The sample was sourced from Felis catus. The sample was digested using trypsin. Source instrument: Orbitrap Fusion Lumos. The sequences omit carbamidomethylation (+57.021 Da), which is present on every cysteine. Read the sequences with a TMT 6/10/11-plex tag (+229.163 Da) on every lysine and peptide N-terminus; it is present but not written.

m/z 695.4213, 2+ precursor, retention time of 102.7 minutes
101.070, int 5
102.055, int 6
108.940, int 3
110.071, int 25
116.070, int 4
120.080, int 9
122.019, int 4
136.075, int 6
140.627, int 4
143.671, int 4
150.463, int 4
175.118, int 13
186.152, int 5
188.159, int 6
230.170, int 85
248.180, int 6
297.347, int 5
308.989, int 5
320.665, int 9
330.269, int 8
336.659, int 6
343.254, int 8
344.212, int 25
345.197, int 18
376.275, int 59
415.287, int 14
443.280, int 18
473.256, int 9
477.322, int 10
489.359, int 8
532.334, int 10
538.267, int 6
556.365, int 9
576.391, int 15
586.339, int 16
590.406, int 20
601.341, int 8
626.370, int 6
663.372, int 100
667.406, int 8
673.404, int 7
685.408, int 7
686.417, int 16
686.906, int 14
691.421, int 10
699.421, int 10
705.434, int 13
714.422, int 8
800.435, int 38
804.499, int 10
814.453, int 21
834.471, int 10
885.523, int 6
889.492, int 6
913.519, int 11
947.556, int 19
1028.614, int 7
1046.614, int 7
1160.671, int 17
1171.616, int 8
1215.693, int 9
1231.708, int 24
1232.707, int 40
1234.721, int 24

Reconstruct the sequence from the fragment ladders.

Precursor: m/z 695.4213; charge: 2+; neutral mass: 1388.828 Da.

y series | from C-terminus | start H2O + H+ (19.018):
y1 376.275: +357.257 = K(+229.16)
y2 477.322: +101.047 = T
y3 590.406: +113.084 = L/I
y4 705.434: +115.028 = D
y5 834.471: +129.037 = E
y6 947.556: +113.085 = L/I
y7 1046.614: +99.058 = V
Beyond the last y ion, up to the whole peptide (MH+): 343.22 = N with the terminal +229.16

b series, reading in from the N-terminus, initial value a proton (1.007):
b1 344.212: +343.205 = N with the terminal +229.16
b2 443.280: +99.068 = V
b3 556.365: +113.085 = L/I
b4 685.408: +129.043 = E
b5 800.435: +115.027 = D
b6 913.519: +113.084 = L/I
Delta (MH+ - H2O - last b): 458.31 = a gap, perhaps K(+229.16) + T

The spectrum is assigned to NVLEDITK, calculated mass 1388.828 Da. The ladders do not distinguish L from I.

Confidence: 99%
Marked peaks:
102.055,E immonium
230.170,intact tag
344.212,b1
376.275,y1
415.287,a2
443.280,b2
477.322,y2
556.365,b3
590.406,y3
685.408,b4
686.417,precursor-H2O²⁺
686.906,precursor-NH3²⁺
705.434,y4
800.435,b5
834.471,y5
885.523,a6
913.519,b6
947.556,y6
1028.614,y7-H2O
1046.614,y7